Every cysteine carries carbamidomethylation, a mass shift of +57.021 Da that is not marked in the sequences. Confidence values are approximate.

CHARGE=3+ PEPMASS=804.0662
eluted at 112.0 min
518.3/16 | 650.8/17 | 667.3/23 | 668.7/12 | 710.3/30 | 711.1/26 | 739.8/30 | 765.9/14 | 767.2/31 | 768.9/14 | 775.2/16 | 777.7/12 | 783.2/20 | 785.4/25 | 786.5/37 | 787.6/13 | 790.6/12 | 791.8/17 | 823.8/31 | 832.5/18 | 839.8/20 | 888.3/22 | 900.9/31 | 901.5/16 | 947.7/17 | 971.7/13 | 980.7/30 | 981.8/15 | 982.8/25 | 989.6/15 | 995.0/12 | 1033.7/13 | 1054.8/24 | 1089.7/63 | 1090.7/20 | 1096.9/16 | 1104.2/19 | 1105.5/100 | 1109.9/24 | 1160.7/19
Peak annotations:
832.5	y7
947.7	y8 +D
1105.5	y18^2
650.8	b11^2
989.6	b17^2
775.2	y19^3 or y6
980.7	y16^2 or b17-H2O^2
Possible sequences:
1) SISYNEIEK(+8)IDYDGQTIMFK(+8) - 90%
Calculated monoisotopic mass: 2409.1745 Da
Mass error: +1.0 ppm
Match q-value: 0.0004
Protein: YokE-like PH domain-containing protein (NWMN_2196, A0A0H3KIA8)
Species: Staphylococcus aureus
Measured neutral mass: 2409.177 Da

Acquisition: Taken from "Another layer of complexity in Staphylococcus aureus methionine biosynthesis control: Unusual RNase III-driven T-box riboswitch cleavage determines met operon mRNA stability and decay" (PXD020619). The sample comes from Staphylococcus aureus subsp. aureus str. Newman. For digestion, trypsin was used. The method of fragmentation was CID. Fragment masses are of low resolution, good to about 0.5 m/z.